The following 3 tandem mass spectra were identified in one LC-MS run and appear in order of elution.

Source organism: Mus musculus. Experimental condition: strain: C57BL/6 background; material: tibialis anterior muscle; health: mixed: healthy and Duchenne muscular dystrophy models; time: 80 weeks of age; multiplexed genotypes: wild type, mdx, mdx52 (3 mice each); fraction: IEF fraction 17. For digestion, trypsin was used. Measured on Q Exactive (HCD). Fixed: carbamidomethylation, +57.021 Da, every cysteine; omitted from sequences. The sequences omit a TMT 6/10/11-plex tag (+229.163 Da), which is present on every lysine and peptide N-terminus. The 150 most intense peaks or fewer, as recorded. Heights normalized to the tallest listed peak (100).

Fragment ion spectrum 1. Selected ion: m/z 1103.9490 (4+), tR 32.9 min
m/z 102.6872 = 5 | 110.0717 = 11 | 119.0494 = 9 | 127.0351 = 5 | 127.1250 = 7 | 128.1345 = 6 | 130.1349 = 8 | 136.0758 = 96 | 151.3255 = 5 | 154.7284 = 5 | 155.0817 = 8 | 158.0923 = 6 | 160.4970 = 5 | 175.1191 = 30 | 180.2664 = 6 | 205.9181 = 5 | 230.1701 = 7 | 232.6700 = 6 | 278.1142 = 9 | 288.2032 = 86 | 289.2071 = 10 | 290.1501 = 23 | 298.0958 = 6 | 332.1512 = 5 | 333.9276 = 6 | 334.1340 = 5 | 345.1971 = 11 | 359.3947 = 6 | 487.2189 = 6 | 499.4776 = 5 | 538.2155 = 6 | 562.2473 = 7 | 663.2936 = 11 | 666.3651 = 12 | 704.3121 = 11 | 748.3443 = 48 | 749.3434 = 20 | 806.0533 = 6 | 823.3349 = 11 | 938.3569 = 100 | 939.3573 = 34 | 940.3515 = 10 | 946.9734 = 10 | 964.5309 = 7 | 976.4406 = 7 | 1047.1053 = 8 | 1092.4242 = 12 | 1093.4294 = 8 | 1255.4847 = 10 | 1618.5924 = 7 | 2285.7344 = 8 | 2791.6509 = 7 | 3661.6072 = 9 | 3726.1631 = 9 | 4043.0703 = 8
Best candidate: DCGTCDPGYYNLQSGQGCERCDCHALGSTN(deam)GQCDIR isolated at M+1, good
Formula: C170[13C]4H268N55[15N]O67S6 | Calculated mass: 4410.7714 Da | Protein: Laminin subunit gamma-1 (Lamc1, P02468) | Organism: Mus musculus
Peak assignments: Imm-H = 110.0717; reporter = 127.1250; reporter = 128.1345; reporter = 130.1349; Imm-Y = 136.0758; int. PG = 155.0817; y1-NH3 = 158.0923; y1 = 175.1191; cleaved tag = 230.1701; int. YN = 278.1142; y2 = 288.2032; y2 isotope = 289.2071; int. CH = 298.0958; b1 = 345.1971; b2-H2O = 487.2189; b3 = 562.2473; b4 = 663.2936; y6 = 748.3443; y6 isotope = 749.3434; b5 = 823.3349; b6 = 938.3569; b6 isotope = 939.3573; b8 = 1092.4242; b8 isotope = 1093.4294; b9 = 1255.4847

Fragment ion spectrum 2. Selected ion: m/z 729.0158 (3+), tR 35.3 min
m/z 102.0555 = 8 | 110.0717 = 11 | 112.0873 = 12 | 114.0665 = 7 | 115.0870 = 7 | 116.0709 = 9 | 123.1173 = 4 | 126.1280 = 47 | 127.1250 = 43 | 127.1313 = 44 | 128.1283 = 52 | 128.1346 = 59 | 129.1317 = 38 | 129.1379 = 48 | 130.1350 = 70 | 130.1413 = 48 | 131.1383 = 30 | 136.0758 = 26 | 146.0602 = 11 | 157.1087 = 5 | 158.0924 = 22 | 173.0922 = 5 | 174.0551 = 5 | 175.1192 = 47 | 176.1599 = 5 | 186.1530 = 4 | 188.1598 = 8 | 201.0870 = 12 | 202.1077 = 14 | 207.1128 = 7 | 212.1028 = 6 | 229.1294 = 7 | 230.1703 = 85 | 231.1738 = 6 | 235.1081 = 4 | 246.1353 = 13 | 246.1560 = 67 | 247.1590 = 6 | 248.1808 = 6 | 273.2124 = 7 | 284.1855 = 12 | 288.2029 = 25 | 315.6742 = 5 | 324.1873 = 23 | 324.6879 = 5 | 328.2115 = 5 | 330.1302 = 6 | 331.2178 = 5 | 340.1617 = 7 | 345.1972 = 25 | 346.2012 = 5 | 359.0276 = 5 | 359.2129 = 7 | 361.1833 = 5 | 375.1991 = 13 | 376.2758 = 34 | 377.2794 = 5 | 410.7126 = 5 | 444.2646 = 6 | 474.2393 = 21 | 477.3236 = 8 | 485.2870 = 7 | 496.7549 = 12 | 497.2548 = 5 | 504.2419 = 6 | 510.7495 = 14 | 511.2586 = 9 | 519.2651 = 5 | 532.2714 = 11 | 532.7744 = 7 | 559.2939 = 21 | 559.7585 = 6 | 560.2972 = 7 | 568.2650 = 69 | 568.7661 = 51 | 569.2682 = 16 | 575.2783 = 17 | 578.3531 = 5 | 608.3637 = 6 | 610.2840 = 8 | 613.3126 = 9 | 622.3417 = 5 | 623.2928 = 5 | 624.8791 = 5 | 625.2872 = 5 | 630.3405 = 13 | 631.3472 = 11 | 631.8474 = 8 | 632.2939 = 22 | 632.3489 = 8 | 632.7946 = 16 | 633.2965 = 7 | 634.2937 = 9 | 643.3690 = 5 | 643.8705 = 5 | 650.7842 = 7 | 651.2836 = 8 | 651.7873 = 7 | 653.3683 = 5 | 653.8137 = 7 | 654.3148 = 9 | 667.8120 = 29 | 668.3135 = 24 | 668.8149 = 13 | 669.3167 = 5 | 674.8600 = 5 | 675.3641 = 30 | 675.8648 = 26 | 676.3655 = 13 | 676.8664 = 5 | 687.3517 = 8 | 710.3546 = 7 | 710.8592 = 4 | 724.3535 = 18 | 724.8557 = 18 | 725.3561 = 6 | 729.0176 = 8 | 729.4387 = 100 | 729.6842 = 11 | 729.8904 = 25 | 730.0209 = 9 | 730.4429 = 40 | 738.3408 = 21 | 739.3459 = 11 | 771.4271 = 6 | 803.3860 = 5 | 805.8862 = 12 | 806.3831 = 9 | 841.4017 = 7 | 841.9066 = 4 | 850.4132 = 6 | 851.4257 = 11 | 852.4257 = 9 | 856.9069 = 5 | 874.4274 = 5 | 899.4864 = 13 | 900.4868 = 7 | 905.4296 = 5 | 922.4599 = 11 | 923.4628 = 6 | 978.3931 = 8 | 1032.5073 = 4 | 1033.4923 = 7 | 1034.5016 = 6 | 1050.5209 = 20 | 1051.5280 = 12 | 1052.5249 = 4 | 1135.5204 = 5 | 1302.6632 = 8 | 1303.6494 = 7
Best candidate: EDRW(kyn)AEDQALYAEEAR, good
Formula: C90[13C]4H142N25[15N]O34 | Calculated mass: 2184.0286 Da | Precursor error: -1.4 ppm | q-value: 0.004 | Protein: Synemin (Synm, Q70IV5) | Organism: Mus musculus
Peak assignments: Imm-E = 102.0555; Imm-R-NH3 = 112.0873; reporter = 126.1280; reporter = 127.1250; reporter = 127.1313; reporter = 128.1283; reporter = 128.1346; reporter = 129.1317; reporter = 129.1379; reporter = 130.1350; reporter = 130.1413; reporter = 131.1383; Imm-Y = 136.0758; y1-H2O = 157.1087; y1-NH3 = 158.0924; int. AE-CO = 173.0922; y1 = 175.1192; int. AE = 201.0870; int. YA-CO = 207.1128; y2-NH3 = 229.1294; cleaved tag = 230.1703; cleaved tag isotope = 231.1738; int. YA = 235.1081; y2 = 246.1560; y2 isotope = 247.1590; b3++ = 315.6742; int. AEE = 330.1302; a1 = 331.2178; b1 = 359.2129; y3 = 375.1991; b4++ = 410.7126; b2 = 474.2393; y4 = 504.2419; b6++ = 510.7495; b7++ = 568.2650; b7++ isotope = 568.7661; b7++ 2nd isotope = 569.2682; y5 = 575.2783; b3-NH3 = 613.3126; b8-H2O++ = 623.2928; b3 = 630.3405; b3 isotope = 631.3472; b8++ = 632.2939; b3 2nd isotope = 632.3489; b8++ isotope = 632.7946; b8++ 2nd isotope = 633.2965; b9++ = 667.8120; b9++ isotope = 668.3135; b9++ 2nd isotope = 668.8149; b9++ 3rd isotope = 669.3167; b10++ = 724.3535; b10++ isotope = 724.8557; b10++ 2nd isotope = 725.3561; parent+++ = 729.0176; y6 = 738.3408; y6 isotope = 739.3459; b4-NH3 = 803.3860; b11++ = 805.8862; b11++ isotope = 806.3831; b12++ = 841.4017; b12++ isotope = 841.9066; y7 = 851.4257; y7 isotope = 852.4257; b5-NH3 = 874.4274; y8-NH3 = 905.4296; y8 = 922.4599; y8 isotope = 923.4628; y9-H2O = 1032.5073; y9-NH3 = 1033.4923; y9-NH3 isotope = 1034.5016; y9 = 1050.5209; y9 isotope = 1051.5280; y9 2nd isotope = 1052.5249; b7 = 1135.5204

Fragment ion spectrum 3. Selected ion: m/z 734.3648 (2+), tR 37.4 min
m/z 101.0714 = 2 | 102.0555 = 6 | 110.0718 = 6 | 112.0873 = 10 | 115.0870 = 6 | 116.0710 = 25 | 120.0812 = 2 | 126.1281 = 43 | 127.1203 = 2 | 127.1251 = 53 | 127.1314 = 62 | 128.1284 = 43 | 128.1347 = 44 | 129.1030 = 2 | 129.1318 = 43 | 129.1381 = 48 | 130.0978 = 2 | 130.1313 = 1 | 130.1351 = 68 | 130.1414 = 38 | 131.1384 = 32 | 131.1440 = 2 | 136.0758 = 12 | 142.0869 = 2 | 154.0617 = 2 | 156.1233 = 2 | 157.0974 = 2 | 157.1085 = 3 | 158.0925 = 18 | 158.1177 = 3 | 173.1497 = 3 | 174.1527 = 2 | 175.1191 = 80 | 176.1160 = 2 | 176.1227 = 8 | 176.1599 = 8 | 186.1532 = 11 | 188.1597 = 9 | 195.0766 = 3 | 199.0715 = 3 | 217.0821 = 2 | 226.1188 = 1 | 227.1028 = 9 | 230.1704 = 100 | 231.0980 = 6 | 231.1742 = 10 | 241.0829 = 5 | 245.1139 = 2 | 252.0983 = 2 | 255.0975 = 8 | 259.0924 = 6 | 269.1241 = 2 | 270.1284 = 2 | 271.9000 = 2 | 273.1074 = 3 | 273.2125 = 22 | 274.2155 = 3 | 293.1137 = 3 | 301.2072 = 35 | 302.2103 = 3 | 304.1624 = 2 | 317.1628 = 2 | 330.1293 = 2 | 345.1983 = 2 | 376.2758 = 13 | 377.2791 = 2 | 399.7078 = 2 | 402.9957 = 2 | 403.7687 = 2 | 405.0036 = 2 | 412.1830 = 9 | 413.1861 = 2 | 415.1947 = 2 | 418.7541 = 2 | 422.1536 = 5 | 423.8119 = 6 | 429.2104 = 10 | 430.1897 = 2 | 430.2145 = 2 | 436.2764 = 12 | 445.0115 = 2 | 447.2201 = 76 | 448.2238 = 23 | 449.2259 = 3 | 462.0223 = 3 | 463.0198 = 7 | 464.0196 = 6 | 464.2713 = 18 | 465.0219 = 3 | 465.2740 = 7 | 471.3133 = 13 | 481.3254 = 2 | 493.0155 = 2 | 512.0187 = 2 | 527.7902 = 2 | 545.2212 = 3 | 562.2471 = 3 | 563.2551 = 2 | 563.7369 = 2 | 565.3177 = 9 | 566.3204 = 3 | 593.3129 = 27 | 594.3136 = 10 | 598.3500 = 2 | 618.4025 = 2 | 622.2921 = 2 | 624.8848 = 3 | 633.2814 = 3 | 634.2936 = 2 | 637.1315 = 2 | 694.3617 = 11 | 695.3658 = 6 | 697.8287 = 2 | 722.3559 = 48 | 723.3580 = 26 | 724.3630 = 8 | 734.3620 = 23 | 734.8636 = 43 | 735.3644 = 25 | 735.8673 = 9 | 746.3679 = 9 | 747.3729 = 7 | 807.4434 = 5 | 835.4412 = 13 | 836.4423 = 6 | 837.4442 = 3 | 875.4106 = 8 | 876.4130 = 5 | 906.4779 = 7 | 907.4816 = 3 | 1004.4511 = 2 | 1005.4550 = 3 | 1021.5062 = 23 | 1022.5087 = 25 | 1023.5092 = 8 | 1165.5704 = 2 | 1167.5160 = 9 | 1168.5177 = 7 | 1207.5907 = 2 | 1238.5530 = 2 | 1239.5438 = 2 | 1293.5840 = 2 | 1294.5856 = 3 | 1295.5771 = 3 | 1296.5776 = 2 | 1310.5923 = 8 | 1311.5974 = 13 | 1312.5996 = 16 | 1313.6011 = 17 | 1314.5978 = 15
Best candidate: AYEEIADE(me)ER, good or AYEEIADEE(me)R, speculative
Too few site-determining ions to place the modification firmly.
Formula: C60[13C]4H99N14[15N]O24 | Calculated mass: 1466.7092 Da | Precursor error: +4.0 ppm | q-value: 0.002 | Protein: Myomesin 2 (Myom2, Q14BI5) | Organism: Mus musculus
Peak assignments under the best match: Imm-E = 102.0555; Imm-R-NH3 = 112.0873; reporter = 126.1281; reporter = 127.1203; reporter = 127.1251; reporter = 127.1314; reporter = 128.1284; reporter = 128.1347; reporter = 129.1318; reporter = 129.1381; reporter = 130.1313; reporter = 130.1351; reporter = 130.1414; reporter = 131.1384; reporter = 131.1440; Imm-Y = 136.0758; y1-H2O = 157.1085; y1-NH3 = 158.0925; y1 = 175.1191; y1 isotope = 176.1227; cleaved tag = 230.1704; int. EE-CO = 231.0980; cleaved tag isotope = 231.1742; int. EE-H2O = 241.0829; int. E(me)E-CO = 245.1139; int. E(me)E-H2O = 255.0975; int. EE = 259.0924; int. E(me)E = 273.1074; a1 = 273.2125; a1 isotope = 274.2155; int. YE = 293.1137; b1 = 301.2072; b1 isotope = 302.2103; y2 = 304.1624; int. ADE(me) = 330.1293; int. YEE = 422.1536; y3-H2O = 429.2104; y3-NH3 = 430.1897; y3-H2O isotope = 430.2145; a2 = 436.2764; y3 = 447.2201; y3 isotope = 448.2238; y3 2nd isotope = 449.2259; b2 = 464.2713; b2 isotope = 465.2740; y4-NH3 = 545.2212; y4 = 562.2471; y4 isotope = 563.2551; a3 = 565.3177; a3 isotope = 566.3204; b3 = 593.3129; b3 isotope = 594.3136; y5 = 633.2814; a4 = 694.3617; a4 isotope = 695.3658; b4 = 722.3559; b4 isotope = 723.3580; b4 2nd isotope = 724.3630; parent++ = 734.3620; y6 = 746.3679; y6 isotope = 747.3729; a5 = 807.4434; b5 = 835.4412; b5 isotope = 836.4423; b5 2nd isotope = 837.4442; y7 = 875.4106; y7 isotope = 876.4130; b6 = 906.4779; b6 isotope = 907.4816; y8 = 1004.4511; b7 = 1021.5062; b7 isotope = 1022.5087; b7 2nd isotope = 1023.5092; y9 = 1167.5160; y9 isotope = 1168.5177